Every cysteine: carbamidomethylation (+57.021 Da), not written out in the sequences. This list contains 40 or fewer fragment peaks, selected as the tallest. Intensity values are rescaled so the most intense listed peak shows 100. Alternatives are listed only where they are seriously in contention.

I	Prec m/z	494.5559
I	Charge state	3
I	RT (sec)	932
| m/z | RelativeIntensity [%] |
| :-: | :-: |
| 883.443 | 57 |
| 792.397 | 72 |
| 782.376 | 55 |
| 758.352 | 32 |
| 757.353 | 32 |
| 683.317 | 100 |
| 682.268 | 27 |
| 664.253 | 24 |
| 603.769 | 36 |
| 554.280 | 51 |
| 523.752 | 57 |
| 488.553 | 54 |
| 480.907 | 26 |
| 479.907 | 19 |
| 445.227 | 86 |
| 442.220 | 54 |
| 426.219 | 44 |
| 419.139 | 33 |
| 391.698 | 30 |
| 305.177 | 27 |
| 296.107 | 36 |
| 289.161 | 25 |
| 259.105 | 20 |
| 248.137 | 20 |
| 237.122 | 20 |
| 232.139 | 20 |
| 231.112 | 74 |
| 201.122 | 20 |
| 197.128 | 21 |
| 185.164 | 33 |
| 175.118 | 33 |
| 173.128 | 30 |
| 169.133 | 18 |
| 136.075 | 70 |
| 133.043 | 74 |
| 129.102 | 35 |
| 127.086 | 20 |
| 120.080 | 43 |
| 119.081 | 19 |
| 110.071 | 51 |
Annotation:
175.12 → y1
289.16 → y2
426.22 → y3
554.28 → y4
683.32 → y5
782.38 → y6
391.70 → y6++
883.44 → y7
442.22 → y7++
523.75 → y8++
603.77 → y9++
259.11 → b2-NH3
419.14 → b3-NH3
682.27 → b5-H2O
248.14 → a2
488.55 → p-H2O+++
173.13 → internal-TV-CO
201.12 → internal-TV
110.07 → imm. H
120.08 → imm. F
133.04 → imm. C(cam)
136.08 → imm. Y
Proposed peptides:
  QFCYTVEQHNR (confidence 99%)
Molecular formula: C63H92N20O20S; Mass error: -4.0 ppm; Bonds covered: 9 of 10; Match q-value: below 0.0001; Neutral mass: 1480.646 Da

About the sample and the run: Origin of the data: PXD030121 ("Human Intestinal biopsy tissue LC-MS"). The sample is from Homo sapiens. Sample conditions: material: colon biopsy tissue; clinical group: severe ulcerative colitis; treatment: none (no infliximab history). Proteolysis: trypsin. Instrument used: Orbitrap Exploris 480. Fragmentation used: HCD.